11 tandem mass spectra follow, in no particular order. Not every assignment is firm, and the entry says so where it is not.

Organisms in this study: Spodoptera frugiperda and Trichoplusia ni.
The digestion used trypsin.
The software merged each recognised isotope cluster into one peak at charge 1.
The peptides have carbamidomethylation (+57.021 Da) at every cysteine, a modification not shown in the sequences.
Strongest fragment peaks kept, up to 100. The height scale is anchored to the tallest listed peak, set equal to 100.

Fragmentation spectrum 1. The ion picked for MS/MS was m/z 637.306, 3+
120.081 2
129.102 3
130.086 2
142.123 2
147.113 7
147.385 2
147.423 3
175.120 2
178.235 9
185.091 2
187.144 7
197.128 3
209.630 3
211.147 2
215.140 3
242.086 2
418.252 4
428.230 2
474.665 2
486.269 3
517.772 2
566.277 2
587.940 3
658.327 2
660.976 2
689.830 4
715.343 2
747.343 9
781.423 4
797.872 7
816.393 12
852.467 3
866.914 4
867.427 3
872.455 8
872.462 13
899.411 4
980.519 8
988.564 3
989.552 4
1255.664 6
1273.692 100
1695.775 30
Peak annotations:
175.120 y1
418.252 y3
209.630 y3++
872.455 y7
486.269 y8++
689.830 y11++
747.343 y12++
797.872 y13++
1695.775 y14
215.140 b2
715.343 y12-CH4SO++
197.128 b2-H2O
187.144 a2
Assignment: LTTTDMEM(ox)VPLEN(deam)SRR
How sure: toss-up, 50%
Other candidates: LTTTDM(ox)EMVPLEN(deam)SRR (toss-up, 45%)

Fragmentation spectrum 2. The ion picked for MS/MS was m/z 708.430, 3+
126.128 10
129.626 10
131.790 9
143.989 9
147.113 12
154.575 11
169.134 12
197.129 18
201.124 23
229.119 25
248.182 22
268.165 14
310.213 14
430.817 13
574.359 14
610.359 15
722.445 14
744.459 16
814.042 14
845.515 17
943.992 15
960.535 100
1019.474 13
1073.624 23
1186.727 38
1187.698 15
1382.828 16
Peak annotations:
147.113 y1
574.359 y5
744.459 y7
845.515 y8
960.535 y9
1073.624 y10
1186.727 y11
1382.828 y13
229.119 b2
722.445 b7-H2O
201.124 a2
169.134 int PV-CO
197.129 int PV
310.213 int LPV
Assignment: EVVSVILPVLLDTGITNLVK isolated at M+1
How sure: very likely, 90%
Modifications: none
Molecular formula: C98H172N22O29
Bond coverage: 9 of 19

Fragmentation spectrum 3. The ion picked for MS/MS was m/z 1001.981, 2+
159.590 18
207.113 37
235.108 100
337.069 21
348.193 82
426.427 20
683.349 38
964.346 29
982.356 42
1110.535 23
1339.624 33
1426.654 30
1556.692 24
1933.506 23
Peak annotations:
683.349 y6
1339.624 y12
1426.654 y13
235.108 b2
348.193 b3
207.113 a2
Assignment: SFIVESNDAENIHGENVK isolated at M+1
How sure: very likely, 90%
Modifications: none
Molecular formula: C85H132N24O32
Bond coverage: 5 of 17

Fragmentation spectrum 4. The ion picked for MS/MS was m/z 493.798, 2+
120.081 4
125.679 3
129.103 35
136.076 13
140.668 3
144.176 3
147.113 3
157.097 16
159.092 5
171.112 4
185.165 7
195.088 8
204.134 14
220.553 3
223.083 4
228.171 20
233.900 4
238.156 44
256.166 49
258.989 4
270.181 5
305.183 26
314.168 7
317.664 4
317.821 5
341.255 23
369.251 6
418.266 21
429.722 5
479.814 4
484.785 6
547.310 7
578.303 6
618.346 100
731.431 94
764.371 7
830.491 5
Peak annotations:
147.113 y1
204.134 y2
305.183 y3
418.266 y4
547.310 y5
618.346 y6
731.431 y7
830.491 y8
157.097 b1
256.166 b2
369.251 b3
238.156 b2-H2O
129.103 a1
228.171 a2
341.255 a3
Assignment: (fo)-KVIAELTGK
How sure: likely, 75%
Other candidates: K(fo)VIAELTGK (long shot, 15%)

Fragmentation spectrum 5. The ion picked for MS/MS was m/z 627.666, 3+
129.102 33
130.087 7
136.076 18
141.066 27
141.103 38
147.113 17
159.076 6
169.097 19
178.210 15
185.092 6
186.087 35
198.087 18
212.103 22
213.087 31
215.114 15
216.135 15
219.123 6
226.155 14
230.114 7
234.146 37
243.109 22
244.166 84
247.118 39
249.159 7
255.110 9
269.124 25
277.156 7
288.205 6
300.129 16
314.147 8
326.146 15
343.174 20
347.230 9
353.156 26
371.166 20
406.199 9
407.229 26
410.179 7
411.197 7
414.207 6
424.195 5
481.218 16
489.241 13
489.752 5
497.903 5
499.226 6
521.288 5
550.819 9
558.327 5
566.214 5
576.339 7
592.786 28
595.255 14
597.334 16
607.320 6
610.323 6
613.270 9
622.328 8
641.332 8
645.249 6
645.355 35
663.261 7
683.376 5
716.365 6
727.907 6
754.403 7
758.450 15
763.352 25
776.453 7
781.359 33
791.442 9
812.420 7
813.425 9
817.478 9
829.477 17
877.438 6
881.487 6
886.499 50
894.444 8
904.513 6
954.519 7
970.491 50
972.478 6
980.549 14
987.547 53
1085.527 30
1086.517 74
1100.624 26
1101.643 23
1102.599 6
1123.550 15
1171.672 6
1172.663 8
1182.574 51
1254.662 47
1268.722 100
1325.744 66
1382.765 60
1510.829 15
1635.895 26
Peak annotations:
147.113 y1
234.146 y2
347.230 y3
576.339 y6
645.355 y7
829.477 y9
886.499 y10
987.547 y11
1100.624 y12
550.819 y12++
1171.672 y13
1268.722 y14
1325.744 y15
1382.765 y16
1510.829 y18
186.087 b3
243.109 b4
300.129 b5
371.166 b6
499.226 b8
613.270 b10
781.359 b12
894.444 b13
1123.550 b16
129.102 y1-H2O
130.087 y1-NH3
216.135 y2-H2O
558.327 y6-H2O
683.376 y16-NH3++
353.156 b6-H2O
410.179 b7-H2O
481.218 b8-H2O
595.255 b10-H2O
763.352 b12-H2O
215.114 a4
343.174 a6
141.066 int TG-H2O
141.103 int PA-CO
159.076 int TG
169.097 int PA
212.103 int GGP
230.114 int TGA
Assignment: GGAGGAGAGGPALTGALS(-h2o)SAALSK
How sure: likely, 65%
Other candidates: GGAGGAGAGGPALTGALSS(-h2o)AALSK (long shot, 25%)

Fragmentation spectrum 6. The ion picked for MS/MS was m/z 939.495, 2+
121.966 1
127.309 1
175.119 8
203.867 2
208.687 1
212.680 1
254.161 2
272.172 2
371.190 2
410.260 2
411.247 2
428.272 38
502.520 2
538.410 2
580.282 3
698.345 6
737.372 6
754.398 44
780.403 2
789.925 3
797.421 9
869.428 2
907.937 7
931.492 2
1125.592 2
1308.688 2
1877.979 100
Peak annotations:
175.119 y1
428.272 y3
754.398 y6
869.428 y7
1308.688 y12
789.925 y15++
371.190 b4
698.345 b8
797.421 b9
410.260 y3-H2O
411.247 y3-NH3
737.372 y6-NH3
780.403 b9-NH3
1877.979 precursor
254.161 int PR
580.282 int PNDPR
Assignment: LGEAQAGAVIVDPNDPRR
How sure: near certain, 99%
Modifications: none
Molecular formula: C79H132N26O27
Bond coverage: 9 of 17
Termini: one end was not made by the enzyme

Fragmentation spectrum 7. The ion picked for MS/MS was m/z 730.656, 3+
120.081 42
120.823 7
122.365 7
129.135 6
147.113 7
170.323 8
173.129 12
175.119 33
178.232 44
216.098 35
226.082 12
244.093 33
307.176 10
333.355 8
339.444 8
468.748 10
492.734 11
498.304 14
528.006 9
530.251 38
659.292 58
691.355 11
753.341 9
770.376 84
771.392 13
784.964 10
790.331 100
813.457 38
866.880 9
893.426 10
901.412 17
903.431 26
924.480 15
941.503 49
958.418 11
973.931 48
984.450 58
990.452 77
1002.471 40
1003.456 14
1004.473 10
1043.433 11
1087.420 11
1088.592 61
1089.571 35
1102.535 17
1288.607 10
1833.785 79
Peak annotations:
175.119 y1
530.251 y4
659.292 y5
790.331 y6
903.431 y7
990.452 y8
866.880 y15++
1833.785 y16
973.931 y17++
244.093 b2
1087.420 b10
226.082 b2-H2O
216.098 a2
120.081 imm. F
Assignment: NELTNFDGSSISLMEMSHR, carrying a sodium ion in place of a proton (+21.982 Da) at an undetermined site
How sure: very likely, 90%

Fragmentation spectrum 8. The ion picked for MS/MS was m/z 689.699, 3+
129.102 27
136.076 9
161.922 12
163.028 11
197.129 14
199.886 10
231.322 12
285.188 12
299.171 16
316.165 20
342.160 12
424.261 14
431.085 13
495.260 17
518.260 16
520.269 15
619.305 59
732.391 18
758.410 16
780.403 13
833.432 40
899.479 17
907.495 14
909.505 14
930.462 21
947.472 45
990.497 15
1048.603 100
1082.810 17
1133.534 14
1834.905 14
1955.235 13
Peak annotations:
518.260 y4
619.305 y5
732.391 y6
833.432 y7
947.472 y8
129.102 y1-H2O
930.462 y8-NH3
990.497 b9-NH3
495.260 b9-H2O++
Assignment: QSLAHLQTQLNTLTN(deam)QQK
How sure: toss-up, 60%
Other candidates: QSLAHLQTQLNTLTNQQ(deam)K (long shot, 15%); QSLAHLQTQLNTLTNQ(deam)QK (long shot, 10%)

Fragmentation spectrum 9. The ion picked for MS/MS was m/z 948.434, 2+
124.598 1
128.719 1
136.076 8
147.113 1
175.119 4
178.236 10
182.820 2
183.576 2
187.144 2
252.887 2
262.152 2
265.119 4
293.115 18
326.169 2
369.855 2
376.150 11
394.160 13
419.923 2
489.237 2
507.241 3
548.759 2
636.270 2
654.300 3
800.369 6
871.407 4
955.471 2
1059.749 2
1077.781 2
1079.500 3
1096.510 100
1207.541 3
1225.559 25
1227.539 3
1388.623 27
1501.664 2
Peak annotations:
175.119 y1
800.369 y6
871.407 y7
1096.510 y9
548.759 y9++
1225.559 y10
1388.623 y11
293.115 b2
394.160 b3
507.241 b4
1079.500 y9-NH3
1207.541 y10-H2O
376.150 b3-H2O
489.237 b4-H2O
265.119 a2
654.300 int PQAGNW
136.076 imm. Y
Assignment: YETLYEPQAGNWMHR isolated at M+1
How sure: near certain, 99%
Modifications: none
Molecular formula: C85H119N23O25S
Bond coverage: 8 of 14

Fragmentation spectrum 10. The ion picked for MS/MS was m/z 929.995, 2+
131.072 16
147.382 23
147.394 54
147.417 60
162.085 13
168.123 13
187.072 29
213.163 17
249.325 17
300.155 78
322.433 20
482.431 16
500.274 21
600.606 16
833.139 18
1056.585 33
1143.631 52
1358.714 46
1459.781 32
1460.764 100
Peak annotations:
1056.585 y9
1143.631 y10
1358.714 y12
1459.781 y13
187.072 b2
300.155 b3
500.274 b5
Assignment: EGIVTSQSPIEKEEIAK isolated at M+1
How sure: very likely, 90%
Modifications: none
Molecular formula: C80H136N20O30
Bond coverage: 6 of 16

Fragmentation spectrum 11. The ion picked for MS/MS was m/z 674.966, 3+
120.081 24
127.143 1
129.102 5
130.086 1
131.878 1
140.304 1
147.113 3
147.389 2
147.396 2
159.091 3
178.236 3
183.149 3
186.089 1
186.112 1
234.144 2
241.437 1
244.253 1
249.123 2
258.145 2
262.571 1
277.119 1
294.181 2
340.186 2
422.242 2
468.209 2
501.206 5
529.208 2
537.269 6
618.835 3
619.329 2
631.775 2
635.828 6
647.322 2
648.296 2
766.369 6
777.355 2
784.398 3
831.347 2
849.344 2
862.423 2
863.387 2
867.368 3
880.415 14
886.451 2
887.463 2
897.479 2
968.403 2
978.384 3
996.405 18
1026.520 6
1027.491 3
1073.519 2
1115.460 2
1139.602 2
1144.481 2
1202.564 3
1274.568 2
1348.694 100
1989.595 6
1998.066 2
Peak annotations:
147.113 y1
294.181 y2
422.242 y3
537.269 y4
766.369 y6
880.415 y7
1027.491 y8
277.119 b2
529.208 b4
867.368 b8
996.405 b9
129.102 y1-H2O
130.086 y1-NH3
648.296 y5-NH3
863.387 y7-NH3
849.344 b8-H2O
978.384 b9-H2O
249.123 a2
468.209 int PGPSE
120.081 imm. F
Assignment: FEDHPGPSEFNTQN(deam)QFK
How sure: near certain, 98%
Modifications: deamidation on N14
Molecular formula: C90H123N23O31
Bond coverage: 10 of 16